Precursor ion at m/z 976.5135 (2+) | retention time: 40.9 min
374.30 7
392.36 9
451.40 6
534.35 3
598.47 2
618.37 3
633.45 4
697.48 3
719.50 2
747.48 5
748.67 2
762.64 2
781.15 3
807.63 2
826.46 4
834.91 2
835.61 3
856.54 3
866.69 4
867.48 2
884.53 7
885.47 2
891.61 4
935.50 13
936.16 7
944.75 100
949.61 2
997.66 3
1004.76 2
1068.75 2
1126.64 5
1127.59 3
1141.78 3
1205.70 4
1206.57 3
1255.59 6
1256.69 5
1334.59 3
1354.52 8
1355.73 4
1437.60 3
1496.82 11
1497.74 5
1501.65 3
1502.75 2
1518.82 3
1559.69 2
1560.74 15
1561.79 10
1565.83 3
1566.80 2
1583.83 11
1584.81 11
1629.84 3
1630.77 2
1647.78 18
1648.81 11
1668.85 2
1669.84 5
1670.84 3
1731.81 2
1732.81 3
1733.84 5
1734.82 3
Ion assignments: 451.40: y1 +K(+304.21), 598.47: y2 +M(+15.99), 697.48: y3 +V, 826.46: y4 +E, 1068.75: y6 +LE, 1205.70: y7 +H, 1560.74: y10 +PEE, 781.15: y10(2+), 392.36: b1 +(+304.21)-S, 618.37: b3 +PE, 747.48: b4 +E, 884.53: b5 +H, 997.66: b6 +L, 1126.64: b7 +E, 1255.59: b8 +E, 1501.65: b10 +VM(+15.99), 856.54: a5, 748.67: b4+i, 885.47: b5+i, 1127.59: b7+i, 1206.57: y7+i, 1256.69: b8+i, 1502.75: b10+i, 1561.79: y10+i
Matches: {"(+304.21)-SPEEHLEEVM(+15.99)K(+304.21)": "99%"}
Calculated mass: 1951.0182 Da | Error: -2.9 ppm | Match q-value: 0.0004 | Protein match: Tyrosine-protein kinase BAZ1B (Baz1b, A6J0E2) | Residues: 360-370 | Neutral mass: 1951.012 Da | Order not fixed by the main ion series: P2-E3

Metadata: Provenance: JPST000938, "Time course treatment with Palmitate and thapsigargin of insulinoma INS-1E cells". Material from Rattus rattus was analysed. Proteolytic enzyme: trypsin. Note that the data were acquired on LTQ Orbitrap Velos with CID fragmentation. Expect fragment mass errors of up to 0.5 m/z.